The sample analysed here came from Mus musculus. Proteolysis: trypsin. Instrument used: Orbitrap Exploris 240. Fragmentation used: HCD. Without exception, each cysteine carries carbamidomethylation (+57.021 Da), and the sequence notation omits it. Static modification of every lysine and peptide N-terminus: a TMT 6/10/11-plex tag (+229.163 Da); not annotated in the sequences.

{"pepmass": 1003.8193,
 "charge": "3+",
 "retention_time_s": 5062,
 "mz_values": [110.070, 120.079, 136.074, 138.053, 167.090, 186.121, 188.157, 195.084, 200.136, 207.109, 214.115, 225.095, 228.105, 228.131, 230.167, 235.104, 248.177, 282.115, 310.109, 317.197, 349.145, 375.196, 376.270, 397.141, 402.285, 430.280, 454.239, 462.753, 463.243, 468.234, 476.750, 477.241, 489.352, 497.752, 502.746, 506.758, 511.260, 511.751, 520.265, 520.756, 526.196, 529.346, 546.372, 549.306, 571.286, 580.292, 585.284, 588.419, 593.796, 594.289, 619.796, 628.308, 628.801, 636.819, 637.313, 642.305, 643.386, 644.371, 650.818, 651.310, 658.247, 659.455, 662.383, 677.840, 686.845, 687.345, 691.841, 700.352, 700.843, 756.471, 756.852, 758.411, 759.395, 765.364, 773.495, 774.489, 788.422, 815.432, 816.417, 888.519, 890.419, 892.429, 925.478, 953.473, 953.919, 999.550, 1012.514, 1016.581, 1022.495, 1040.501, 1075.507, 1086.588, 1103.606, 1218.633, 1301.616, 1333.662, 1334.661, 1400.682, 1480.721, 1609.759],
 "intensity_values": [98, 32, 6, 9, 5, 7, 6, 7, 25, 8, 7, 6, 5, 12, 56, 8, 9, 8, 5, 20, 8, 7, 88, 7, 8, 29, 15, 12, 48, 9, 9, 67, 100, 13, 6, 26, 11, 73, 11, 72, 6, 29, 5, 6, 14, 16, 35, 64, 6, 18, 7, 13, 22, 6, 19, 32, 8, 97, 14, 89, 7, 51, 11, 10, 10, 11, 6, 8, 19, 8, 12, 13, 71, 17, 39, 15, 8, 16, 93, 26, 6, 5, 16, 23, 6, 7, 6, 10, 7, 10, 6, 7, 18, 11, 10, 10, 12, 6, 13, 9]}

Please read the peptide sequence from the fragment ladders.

Given a precursor m/z of 1003.8193 and a charge of 3+, the neutral mass equals 3008.436 Da.

Reading from the C-terminal end, the y series starts at water plus a proton (19.018):
y1 376.270: +357.252 = K(+229.16)
y2 489.352: +113.082 = L/I
y3 588.419: +99.067 = V
y4 659.455: +71.036 = A
y5 773.495: +114.040 = N
y6 888.519: +115.024 = D
y7 1016.581: +128.062 = Q
y8 1103.606: +87.025 = S
y9 1218.633: +115.027 = D
y10 1333.662: +115.029 = D
y11 1480.721: +147.059 = F
y12 1609.759: +129.038 = E
Step from the last y ion to MH+: 1399.68 = a stretch of undetermined residues

Reading from the N-terminal end, the b series starts at a proton (1.007):
b1 317.197: +316.190 = S with the terminal +229.16
b2 430.280: +113.083 = L/I
b3 529.346: +99.066 = V
b4 644.371: +115.025 = possibly D
b5 759.395: +115.024 = possibly D
b6 816.417: +57.022 = G
b7 953.473: +137.056 = H
b8 1040.501: +87.028 = S
b10 1301.616: +261.115 = a gap that may be F + N (this step gives no order)
b11 1400.682: +99.066 = V

From these steps alone: SLV{115.025}{115.024}GHS{261.115}VEFDDSQDNAVLK. L = Leu or Ile.

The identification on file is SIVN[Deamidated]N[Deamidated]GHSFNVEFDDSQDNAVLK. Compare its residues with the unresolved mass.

Gap 115.025 -> N[Deamidated] (115.027)
Gap 115.024 -> N[Deamidated] (115.027)
Gap 261.115 -> FN (261.111)
Whole peptide: calculated 3008.477 Da, measured 3008.436.

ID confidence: 99%
What each peak is: H immonium = 110.07, F immonium = 120.08, GH-CO internal = 167.09, NV-CO internal = 186.12, GH internal = 195.08, SF-CO internal = 207.11, NV internal = 214.12, HS internal = 225.10, cleaved tag = 230.17, SF internal = 235.10, GHS internal = 282.12, N[Deamidated]GH internal = 310.11, b1 = 317.20, SFN internal = 349.15, y1 = 376.27, N[Deamidated]GHS internal = 397.14, a2 = 402.29, b2 = 430.28, b7-H2O²⁺ = 468.23, b7²⁺ = 477.24, y2 = 489.35, b8-H2O²⁺ = 511.75, b8²⁺ = 520.76, b3 = 529.35, b9-H2O²⁺ = 585.28, y3 = 588.42, b9²⁺ = 594.29, b10-H2O²⁺ = 642.31, b4 = 644.37, b10²⁺ = 651.31, y4 = 659.46, b11-H2O²⁺ = 691.84, b11²⁺ = 700.84, y5-NH3 = 756.47, b12-NH3²⁺ = 756.85, b5 = 759.40, b12²⁺ = 765.36, y5 = 773.50, a6 = 788.42, b6 = 816.42, y6 = 888.52, a7 = 925.48, b7 = 953.47, b15²⁺ = 953.92, y7-NH3 = 999.55, a8 = 1012.51, y7 = 1016.58, b8-H2O = 1022.50, b8 = 1040.50, y8-NH3 = 1086.59, y8 = 1103.61, y9 = 1218.63, b10 = 1301.62, y10 = 1333.66, y10+i = 1334.66, b11 = 1400.68, y11 = 1480.72, y12 = 1609.76